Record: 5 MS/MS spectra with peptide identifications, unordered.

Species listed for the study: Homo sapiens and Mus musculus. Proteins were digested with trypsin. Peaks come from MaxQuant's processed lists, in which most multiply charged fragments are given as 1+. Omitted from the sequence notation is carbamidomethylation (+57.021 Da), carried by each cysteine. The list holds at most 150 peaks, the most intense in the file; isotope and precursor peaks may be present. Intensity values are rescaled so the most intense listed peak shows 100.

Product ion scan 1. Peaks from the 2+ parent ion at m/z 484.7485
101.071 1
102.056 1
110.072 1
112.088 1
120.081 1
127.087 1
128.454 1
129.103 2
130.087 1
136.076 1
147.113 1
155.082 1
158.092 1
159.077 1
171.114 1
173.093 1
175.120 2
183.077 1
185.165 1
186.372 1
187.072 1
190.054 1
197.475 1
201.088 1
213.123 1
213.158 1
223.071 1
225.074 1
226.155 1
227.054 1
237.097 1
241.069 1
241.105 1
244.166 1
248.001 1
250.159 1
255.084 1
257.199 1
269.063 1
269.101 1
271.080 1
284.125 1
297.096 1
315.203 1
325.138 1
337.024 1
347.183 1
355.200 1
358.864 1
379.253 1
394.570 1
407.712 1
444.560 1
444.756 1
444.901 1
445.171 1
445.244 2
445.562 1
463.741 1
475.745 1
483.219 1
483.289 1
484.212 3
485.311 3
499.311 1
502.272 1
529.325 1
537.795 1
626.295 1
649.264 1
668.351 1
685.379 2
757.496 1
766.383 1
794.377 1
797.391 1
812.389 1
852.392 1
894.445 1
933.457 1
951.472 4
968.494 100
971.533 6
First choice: GPEGERPAR (0.90)
Modified residues: none; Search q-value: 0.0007
Peak assignments: parent = 968.494, y1 = 175.120, y6 = 685.379, b2 = 155.082, parent-H2O^2+ = 475.745, y6-NH3 = 668.351, a2 = 127.087, y8-NH3 = 894.445, b8 = 794.377, y7-NH3 = 797.391, y4^2+ = 250.159, b6 = 626.295, imm(E) = 102.056, imm(R-NH3) = 112.088, b3 = 284.125, y4 = 499.311, y1-NH3 = 158.092, y7^2+ = 407.712, a8 = 766.383

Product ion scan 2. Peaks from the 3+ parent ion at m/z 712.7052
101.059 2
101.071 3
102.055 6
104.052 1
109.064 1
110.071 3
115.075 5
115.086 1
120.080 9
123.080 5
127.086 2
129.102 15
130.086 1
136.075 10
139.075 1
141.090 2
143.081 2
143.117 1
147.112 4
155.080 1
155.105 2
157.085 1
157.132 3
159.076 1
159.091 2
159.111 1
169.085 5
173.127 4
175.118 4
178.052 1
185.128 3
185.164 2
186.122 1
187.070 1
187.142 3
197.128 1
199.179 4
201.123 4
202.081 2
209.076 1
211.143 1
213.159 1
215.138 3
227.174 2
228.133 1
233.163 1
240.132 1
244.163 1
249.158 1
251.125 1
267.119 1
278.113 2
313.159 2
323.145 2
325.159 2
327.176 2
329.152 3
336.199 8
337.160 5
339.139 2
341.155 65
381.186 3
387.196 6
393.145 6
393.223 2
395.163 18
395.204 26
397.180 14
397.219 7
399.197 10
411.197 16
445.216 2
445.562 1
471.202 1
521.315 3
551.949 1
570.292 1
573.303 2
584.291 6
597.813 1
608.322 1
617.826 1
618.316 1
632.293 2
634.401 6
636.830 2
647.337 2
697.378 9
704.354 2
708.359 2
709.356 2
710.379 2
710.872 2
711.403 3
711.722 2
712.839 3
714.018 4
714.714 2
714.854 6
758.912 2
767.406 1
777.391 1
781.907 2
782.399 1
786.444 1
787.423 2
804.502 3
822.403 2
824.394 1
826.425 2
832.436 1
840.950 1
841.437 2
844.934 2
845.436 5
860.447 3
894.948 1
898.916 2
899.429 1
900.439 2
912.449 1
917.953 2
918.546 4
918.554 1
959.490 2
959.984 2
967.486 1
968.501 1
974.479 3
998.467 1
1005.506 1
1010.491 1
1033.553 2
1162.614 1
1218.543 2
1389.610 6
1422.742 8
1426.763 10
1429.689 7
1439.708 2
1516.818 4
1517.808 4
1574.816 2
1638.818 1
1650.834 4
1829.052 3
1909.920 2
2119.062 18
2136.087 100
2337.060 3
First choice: RGPCIIYNEDNGIIKAFR (0.90)
Modified residues: only the fixed ones; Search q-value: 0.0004
Peak assignments: parent = 2136.087, imm(Y) = 136.075, imm(F) = 120.080, b6 = 697.378, b5 = 584.291, y5 = 634.401, b12 = 1389.610, imm(E) = 102.055, y1 = 175.118, y8 = 918.546, y7 = 804.502, b7 = 860.447, b8 = 974.479, y4 = 521.315, b10 = 1218.543, y3 = 393.223, y9 = 1033.553, y10-NH3^2+ = 573.303, y12 = 1439.708, y10 = 1162.614, b16-NH3^2+ = 899.429, b4 = 471.202

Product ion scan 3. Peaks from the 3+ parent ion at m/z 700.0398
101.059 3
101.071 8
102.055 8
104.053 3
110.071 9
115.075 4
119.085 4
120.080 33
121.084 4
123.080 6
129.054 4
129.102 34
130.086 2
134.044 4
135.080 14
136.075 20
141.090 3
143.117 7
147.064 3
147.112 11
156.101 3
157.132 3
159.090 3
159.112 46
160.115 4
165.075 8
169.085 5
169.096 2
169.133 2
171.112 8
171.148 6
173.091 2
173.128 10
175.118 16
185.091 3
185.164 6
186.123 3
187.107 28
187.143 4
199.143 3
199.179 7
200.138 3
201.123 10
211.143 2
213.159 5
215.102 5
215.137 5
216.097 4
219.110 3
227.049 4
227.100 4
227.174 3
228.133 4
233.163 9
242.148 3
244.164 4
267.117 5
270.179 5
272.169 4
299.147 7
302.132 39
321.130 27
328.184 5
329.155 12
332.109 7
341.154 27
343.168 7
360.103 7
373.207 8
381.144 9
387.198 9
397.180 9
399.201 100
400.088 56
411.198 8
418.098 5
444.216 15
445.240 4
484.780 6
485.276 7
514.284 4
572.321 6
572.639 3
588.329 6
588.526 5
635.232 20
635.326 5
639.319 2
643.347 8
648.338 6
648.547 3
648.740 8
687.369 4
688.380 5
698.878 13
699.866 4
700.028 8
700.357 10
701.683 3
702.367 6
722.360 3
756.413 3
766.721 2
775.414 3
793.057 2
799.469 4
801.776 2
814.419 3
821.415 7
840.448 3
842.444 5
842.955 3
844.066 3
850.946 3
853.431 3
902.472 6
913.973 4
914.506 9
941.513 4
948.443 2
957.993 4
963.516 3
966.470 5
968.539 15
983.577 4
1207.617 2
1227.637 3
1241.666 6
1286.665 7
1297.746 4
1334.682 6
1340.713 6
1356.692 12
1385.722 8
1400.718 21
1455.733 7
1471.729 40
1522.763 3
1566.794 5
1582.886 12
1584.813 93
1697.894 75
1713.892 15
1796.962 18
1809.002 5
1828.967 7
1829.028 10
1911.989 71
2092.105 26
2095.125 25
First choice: SVDVILDDDLVDKVKPGDR (0.99)
Modified residues: none; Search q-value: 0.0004
Peak assignments: y14 = 1584.813, y15 = 1697.894, y17 = 1911.989, a2 = 159.112, y13 = 1471.729, b3 = 302.132, b2 = 187.107, y16 = 1796.962, y1 = 175.118, y4 = 444.216, y12 = 1356.692, y3-H2O = 329.155, y8 = 914.506, y11 = 1241.666, y14-H2O = 1566.794, int. DVI = 328.184, y7 = 799.469, a2 13C = 160.115, b5 = 514.284, y15-H2O^2+ = 840.448, b2-H2O = 169.096

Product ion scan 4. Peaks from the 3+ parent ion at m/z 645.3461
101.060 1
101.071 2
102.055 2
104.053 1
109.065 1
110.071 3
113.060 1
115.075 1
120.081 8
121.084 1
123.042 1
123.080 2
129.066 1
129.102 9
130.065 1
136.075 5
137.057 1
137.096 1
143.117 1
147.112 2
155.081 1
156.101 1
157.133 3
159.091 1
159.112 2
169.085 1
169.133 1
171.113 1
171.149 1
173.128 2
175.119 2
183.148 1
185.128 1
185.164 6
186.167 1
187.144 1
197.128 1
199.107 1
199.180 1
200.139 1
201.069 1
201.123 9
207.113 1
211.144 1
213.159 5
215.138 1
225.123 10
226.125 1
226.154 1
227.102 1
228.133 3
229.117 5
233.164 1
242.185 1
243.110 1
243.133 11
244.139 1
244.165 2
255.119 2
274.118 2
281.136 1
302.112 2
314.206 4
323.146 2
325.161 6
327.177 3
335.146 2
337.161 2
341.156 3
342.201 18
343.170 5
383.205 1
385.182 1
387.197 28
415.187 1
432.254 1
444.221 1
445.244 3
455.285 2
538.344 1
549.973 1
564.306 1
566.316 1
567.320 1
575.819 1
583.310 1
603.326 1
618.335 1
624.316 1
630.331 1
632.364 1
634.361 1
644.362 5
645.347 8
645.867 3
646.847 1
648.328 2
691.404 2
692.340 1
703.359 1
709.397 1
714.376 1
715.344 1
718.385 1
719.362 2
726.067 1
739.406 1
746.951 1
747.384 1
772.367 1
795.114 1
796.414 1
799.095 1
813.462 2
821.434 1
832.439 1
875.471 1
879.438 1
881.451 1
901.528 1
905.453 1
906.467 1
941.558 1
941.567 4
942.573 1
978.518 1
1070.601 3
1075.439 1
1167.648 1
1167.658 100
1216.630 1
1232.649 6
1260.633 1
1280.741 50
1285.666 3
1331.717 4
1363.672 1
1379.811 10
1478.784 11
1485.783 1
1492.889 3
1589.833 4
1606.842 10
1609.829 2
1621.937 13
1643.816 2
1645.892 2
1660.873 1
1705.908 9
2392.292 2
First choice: DIVQFVPFRQFQNAPK (0.90)
Modified residues: none; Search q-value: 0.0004
Peak assignments: y12 = 1478.784, y13 = 1606.842, a2 = 201.123, y1-H2O = 129.102, y14 = 1705.908, imm(F) = 120.081, parent^3+ = 645.347, y10 = 1232.649, b2 = 229.117, y11 = 1331.717, y2 = 244.165, imm(Q) = 101.071, y1 = 147.112, imm(F) 13C = 121.084, y2-H2O = 226.154

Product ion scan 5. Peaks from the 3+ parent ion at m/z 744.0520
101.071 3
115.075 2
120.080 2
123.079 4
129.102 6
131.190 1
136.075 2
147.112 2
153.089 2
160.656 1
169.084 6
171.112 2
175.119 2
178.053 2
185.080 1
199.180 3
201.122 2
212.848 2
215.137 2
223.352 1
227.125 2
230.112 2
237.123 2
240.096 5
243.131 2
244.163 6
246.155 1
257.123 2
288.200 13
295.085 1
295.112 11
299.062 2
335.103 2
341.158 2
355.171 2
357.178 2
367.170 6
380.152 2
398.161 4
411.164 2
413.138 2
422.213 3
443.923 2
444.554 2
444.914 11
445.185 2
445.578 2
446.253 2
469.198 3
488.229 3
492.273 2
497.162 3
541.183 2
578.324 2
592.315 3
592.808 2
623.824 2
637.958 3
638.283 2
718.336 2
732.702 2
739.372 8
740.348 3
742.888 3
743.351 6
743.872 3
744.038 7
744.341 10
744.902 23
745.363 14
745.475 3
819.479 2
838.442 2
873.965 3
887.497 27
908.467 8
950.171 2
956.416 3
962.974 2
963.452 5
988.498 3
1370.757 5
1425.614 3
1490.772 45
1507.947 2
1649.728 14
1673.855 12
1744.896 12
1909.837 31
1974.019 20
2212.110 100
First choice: QQSAAASTDSKPIDASRLDLR (0.90)
Modified residues: none; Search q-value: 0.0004
Peak assignments: y19 = 1974.019, y2 = 288.200, y15 = 1673.855, y16 = 1744.896, y17^2+ = 908.467, b2-NH3 = 240.096, b19-NH3^2+ = 963.452, y12 = 1370.757, b4-NH3 = 398.161, b5-NH3 = 469.198, a1 = 101.071, b19-H2O^2+ = 962.974, y10^2+ = 578.324, b2 = 257.123, y1 = 175.119, int. SAA = 230.112